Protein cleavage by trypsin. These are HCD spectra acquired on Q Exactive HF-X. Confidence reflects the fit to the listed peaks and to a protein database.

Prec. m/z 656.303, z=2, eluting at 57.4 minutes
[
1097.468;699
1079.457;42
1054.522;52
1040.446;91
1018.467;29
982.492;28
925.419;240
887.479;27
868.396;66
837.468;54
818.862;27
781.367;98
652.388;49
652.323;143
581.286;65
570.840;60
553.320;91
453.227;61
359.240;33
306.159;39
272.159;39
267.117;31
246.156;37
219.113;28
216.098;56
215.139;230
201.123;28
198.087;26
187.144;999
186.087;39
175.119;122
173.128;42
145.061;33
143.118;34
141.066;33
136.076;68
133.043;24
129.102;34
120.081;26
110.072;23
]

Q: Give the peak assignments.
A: immonium F 120.081, int(GS) 145.061, y1 175.119, a2 187.144, b2 215.139, b3 272.159, y2 306.159, y3 453.227, y4 581.286, y5 652.323, y6 781.367, y7 868.396, y8 925.419, y9 1040.446, y10-18 1079.457, y10 1097.468

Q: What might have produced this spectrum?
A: TLGDGSEAQFMR
Conf.: near certain, 99%
Apparently also in the isolation window: GGAGSGGGSC[Carbamidomethyl]YGC[Carbamidomethyl]GQVGHLAR/3 at m/z 655.62, with b3 186.087, y2 246.156, y3 359.240, y5 553.320, y6 652.388, y8 837.468, y10 1054.522